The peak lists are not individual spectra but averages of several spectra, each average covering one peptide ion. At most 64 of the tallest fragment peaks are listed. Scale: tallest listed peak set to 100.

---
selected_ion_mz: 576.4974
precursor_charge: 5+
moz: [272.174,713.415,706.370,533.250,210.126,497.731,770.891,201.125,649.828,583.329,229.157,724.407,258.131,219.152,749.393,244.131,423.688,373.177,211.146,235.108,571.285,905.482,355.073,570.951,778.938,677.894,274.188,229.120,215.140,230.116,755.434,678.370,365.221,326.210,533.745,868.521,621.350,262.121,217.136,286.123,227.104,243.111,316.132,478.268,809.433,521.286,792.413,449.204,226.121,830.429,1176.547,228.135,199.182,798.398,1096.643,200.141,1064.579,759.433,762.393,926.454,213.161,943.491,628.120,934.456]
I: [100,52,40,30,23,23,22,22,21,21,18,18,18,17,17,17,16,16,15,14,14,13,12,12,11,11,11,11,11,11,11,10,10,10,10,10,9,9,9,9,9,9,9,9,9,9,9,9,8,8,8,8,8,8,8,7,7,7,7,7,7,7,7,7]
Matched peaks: 272.174: y2 +PR, 713.415: y6, 243.111: b3 +GAN, 830.429: b9, 943.491: b10 +I, 798.398: b22(3+), 926.454: b10-17
Peptide call: GANVTSDKGIIDFLNQYEEAVKVDPR, low, 60%

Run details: The specimen is from Escherichia coli. Fragmentation = HCD.